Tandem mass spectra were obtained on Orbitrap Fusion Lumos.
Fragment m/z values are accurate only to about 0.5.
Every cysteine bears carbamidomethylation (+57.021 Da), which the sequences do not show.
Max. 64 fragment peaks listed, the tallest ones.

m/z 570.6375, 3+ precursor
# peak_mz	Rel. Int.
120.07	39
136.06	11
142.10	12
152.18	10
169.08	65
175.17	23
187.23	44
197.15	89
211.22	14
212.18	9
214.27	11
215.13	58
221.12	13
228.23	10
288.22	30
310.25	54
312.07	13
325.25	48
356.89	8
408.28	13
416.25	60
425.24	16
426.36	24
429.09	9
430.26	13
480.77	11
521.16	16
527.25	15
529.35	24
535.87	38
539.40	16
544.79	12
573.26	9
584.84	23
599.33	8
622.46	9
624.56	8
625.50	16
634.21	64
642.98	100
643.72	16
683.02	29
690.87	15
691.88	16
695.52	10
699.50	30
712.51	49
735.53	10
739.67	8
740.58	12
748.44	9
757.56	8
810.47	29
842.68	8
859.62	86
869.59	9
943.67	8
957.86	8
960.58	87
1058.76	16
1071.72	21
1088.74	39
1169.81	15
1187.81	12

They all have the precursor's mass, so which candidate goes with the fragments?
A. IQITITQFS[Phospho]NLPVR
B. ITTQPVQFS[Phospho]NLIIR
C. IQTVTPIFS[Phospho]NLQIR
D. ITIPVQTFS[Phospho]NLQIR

Answer: D
Match counts for b and y ions: 2 for A, 8 for B, 8 for C and 13 for D.

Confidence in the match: 99%
Annotation: b2-H2O at 197.15 | y3 at 416.25 | b2 at 215.13 | b3-H2O at 310.25 | a2 at 187.23 | imm F at 120.07 | y2 at 288.22 | y12-H3PO4^2 at 699.50 | y6 at 810.47 | y11-H2O^2 at 683.02 | y4 at 529.35 | y1 at 175.17 | y9-H2O^2 at 584.84 | b4 at 425.24 | y11^2 at 691.88 | y10^2 at 643.72 | y7-H3PO4^2 at 430.26 | y9-H3PO4^2 at 544.79 | y8-H3PO4^2 at 480.77 | y12^2 at 748.44 | b11-H3PO4^2 at 599.33 | y6-H3PO4^2 at 356.89 | a6 at 624.56